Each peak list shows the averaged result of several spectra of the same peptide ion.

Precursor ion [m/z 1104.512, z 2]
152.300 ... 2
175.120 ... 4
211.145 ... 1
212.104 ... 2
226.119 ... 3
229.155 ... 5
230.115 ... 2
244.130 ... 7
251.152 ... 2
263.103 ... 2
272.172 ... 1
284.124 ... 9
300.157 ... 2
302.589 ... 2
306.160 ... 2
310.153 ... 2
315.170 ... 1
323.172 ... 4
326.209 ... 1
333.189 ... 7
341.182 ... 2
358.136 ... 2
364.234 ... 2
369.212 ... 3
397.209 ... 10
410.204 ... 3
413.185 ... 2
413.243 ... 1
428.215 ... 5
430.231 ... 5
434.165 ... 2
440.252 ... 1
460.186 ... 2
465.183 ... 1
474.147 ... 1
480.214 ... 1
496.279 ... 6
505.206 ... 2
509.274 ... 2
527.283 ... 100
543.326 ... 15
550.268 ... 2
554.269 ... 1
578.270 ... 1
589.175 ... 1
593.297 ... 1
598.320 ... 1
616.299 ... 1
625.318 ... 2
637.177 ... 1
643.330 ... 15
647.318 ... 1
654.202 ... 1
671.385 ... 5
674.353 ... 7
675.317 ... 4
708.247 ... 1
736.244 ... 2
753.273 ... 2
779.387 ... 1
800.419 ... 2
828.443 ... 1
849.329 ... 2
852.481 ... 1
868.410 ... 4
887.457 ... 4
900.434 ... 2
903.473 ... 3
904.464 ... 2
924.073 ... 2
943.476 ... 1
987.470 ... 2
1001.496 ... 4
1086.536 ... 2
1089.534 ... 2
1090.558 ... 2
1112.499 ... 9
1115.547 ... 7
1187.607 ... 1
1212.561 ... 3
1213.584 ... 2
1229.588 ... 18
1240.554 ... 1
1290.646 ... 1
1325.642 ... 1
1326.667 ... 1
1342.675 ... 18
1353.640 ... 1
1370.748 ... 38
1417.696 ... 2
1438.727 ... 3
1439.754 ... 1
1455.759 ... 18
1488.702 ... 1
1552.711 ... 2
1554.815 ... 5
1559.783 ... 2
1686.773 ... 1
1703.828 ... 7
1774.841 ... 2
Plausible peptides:
1) FDGNAC[+45.9877]VLLNNNSEQPIGTR | 99%
Theoretical neutral mass: 2207.0099 Da; Matched intensity: 31%; Source protein: Large ribosomal subunit protein uL14 (rplN, P0ADY3); Protein positions: 79-98; Order not shown by the fragments: F1-D2, G3-N4, P16-I17, G18-T19
Assignments:
175.12  y(1)
333.19  y(3)
543.33  y(5)
671.39  y(6)
800.42  y(7)
887.46  y(8)
1001.50  y(9)
1115.55  y(10)
1229.59  y(11)
1342.68  y(12)
1455.76  y(13)
1554.82  y(14)
1703.83  y(15)
1774.84  y(16)
263.10  b(2)
434.17  b(4)
505.21  b(5)
654.20  b(6)
753.27  b(7)
1212.56  y(11)-NH3
1325.64  y(12)-NH3
1438.73  y(13)-NH3
1686.77  y(15)-NH3
637.18  b(6)-NH3
736.24  b(7)-NH3
849.33  b(8)-NH3
358.14  int DGNA
369.21  int PIGT
1213.58  y(11)-NH3 iso1
1326.67  y(12)-NH3 iso1

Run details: Sample origin: Escherichia coli. How were the ions fragmented? By HCD.